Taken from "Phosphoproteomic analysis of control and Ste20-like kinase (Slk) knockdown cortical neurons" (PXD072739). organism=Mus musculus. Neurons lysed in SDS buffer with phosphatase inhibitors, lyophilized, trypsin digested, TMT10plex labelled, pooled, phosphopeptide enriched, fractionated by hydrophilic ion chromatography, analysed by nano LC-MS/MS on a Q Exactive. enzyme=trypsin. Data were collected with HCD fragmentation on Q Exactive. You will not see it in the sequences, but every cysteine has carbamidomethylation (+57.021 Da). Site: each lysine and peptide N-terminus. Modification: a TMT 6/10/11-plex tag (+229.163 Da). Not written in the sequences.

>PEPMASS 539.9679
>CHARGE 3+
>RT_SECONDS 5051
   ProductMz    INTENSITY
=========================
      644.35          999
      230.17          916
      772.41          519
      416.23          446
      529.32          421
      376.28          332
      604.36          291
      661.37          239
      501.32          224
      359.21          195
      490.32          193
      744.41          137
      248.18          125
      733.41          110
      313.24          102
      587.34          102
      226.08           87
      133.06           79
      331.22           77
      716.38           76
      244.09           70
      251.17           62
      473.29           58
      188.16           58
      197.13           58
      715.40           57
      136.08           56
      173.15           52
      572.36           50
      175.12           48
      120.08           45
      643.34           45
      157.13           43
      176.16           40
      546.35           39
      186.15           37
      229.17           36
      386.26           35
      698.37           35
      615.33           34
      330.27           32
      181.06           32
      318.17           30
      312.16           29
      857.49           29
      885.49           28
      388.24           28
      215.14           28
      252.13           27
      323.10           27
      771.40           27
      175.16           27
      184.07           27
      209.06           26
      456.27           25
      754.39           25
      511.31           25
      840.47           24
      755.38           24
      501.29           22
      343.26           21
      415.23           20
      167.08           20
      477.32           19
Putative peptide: EGIDQLENNK (99%)
PTMs: only the fixed ones | Chemical formula: C63[13C]8H118N16[15N]2O24 | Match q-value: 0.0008 | Protein's organism: Mus musculus | Measured neutral mass: 1616.882 Da
Peak assignments:
y1+ +K	376.28
y2+ +N	490.32
y3+ +N	604.36
y4+ +E	733.41
b1+ +E	359.21
b2+ +G	416.23
b3+ +I	529.32
b4+ +D	644.35
b5+ +Q	772.41
b6+ +L	885.49
y2-NH3+	473.29
y3-NH3+	587.34
y4-H2O+	715.40
y4-NH3+	716.38
y5-NH3++	415.23
b3-H2O+	511.31
b5-H2O+	754.39
b5-NH3+	755.38
a1+	331.22
a2+	388.24
a3+	501.32
a5+	744.41
a6+	857.49
DQ internal	244.09
cleaved tag	230.17